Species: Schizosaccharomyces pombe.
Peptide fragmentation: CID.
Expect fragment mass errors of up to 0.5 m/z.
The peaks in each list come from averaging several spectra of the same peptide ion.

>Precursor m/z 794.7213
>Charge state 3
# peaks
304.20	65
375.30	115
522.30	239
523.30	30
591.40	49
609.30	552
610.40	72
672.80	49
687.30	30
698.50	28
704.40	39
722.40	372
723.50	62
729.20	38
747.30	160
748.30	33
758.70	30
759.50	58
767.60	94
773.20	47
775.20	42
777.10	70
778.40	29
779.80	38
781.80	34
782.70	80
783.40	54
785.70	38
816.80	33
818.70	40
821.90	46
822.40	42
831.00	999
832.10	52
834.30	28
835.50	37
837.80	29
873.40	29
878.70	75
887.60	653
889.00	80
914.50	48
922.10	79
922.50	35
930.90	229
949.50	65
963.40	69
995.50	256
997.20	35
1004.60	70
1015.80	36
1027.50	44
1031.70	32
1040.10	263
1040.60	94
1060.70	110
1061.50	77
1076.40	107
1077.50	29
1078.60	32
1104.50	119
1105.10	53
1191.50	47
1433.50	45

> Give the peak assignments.
- y2 +ER, 304.20
- y3 +A, 375.30
- y4 +F, 522.30
- y5 +S, 609.30
- y6 +L, 722.40
- y7 +I, 835.50
- y8 +N, 949.50
- y9 +E, 1078.60
- b7, 747.30
- b8 +S, 834.30
- b9 +E, 963.40
- b10 +I, 1076.40
- b11 +D, 1191.50
- b13 +LE, 1433.50
- b15^2 +NI, 831.00
- b16^2 +L, 887.60
- b17^2 +S, 930.90
- b18^2 +F, 1004.60
- b19^2 +A, 1040.10
- b20^2 +E, 1104.50
- y6-H2O, 704.40
- b15-H2O^2, 821.90
- b18-H2O^2, 995.50
- y4 13C, 523.30
- y5 13C, 610.40
- y6 13C, 723.50
- b7 13C, 748.30
- b10 13C, 1077.50

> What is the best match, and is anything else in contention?
* VSM(ox)GQDISEIDLENILSFAER (99%)

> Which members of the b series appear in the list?
b7, b8, b9, b10, b11, b13, b15, b16, b17, b18, b19 and b20.